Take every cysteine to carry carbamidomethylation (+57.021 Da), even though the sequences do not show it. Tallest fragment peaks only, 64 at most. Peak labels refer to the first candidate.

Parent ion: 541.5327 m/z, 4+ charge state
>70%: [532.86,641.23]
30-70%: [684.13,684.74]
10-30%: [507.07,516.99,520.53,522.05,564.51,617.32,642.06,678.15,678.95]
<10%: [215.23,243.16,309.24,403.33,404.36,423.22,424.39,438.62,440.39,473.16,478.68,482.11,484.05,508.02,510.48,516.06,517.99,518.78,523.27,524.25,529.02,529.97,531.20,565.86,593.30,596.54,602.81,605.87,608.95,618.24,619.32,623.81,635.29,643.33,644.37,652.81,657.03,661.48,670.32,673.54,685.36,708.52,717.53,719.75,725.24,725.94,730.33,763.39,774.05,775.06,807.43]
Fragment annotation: y5 at 617.32; y5^2 at 309.24; y6 at 730.33; y14^3 at 564.51; y16^3 at 641.23; y17^3 at 684.13; b2 at 243.16; b4 at 473.16; b12^2 at 717.53; b13^2 at 774.05; y5 isotope at 618.24
Sequences that fit:
* IEDDLKHPEKLDIPNMQK (99%)
Modified residues: none
Formula: C94H155N25O31S
Calculated mass: 2162.1042 Da
Precursor mass error: -1.1 ppm
Bond coverage: 5 of 17
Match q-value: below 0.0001
Precursor neutral mass: 2162.102 Da
Stretches of unproven order: L5-D12, P14-K18

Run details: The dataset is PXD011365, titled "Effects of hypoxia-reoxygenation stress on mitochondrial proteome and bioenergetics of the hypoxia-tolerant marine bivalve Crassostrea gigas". Origin (species): Magallana gigas. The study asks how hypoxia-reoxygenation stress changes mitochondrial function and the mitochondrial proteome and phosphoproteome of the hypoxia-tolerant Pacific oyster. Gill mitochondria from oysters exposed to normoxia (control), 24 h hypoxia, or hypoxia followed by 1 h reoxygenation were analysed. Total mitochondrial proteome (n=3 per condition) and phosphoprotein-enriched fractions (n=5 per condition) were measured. Conditions of this sample: material: gill mitochondria; extract: phosphoprotein-enriched mitochondrial proteins. For digestion, trypsin was used. Fragment masses are of low resolution, good to about 0.5 m/z.